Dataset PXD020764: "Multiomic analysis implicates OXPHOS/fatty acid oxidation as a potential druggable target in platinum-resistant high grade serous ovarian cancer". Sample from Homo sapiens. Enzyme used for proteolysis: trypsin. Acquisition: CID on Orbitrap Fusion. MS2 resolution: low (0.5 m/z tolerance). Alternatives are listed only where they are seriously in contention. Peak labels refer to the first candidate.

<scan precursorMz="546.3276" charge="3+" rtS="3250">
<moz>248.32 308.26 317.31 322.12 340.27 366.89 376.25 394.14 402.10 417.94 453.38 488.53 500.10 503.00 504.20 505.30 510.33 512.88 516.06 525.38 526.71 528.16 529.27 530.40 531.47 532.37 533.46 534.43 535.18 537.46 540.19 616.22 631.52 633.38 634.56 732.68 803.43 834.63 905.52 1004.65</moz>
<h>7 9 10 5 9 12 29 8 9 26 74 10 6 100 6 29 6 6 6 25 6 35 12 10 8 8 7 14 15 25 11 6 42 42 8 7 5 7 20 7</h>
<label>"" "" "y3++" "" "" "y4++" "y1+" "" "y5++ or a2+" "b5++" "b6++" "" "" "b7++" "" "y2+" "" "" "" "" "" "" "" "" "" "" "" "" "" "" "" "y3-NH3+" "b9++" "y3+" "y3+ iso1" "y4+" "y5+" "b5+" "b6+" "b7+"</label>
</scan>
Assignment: (+229.16)-VTAYK(+42.01)AVQEK(+229.16) (very strong, 99%)
Chemical formula: C69[13C]8H127N15[15N]2O21
Calculated mass: 1635.9602 Da
Taxon: Homo sapiens
Residues the ladder does not order: V1-K5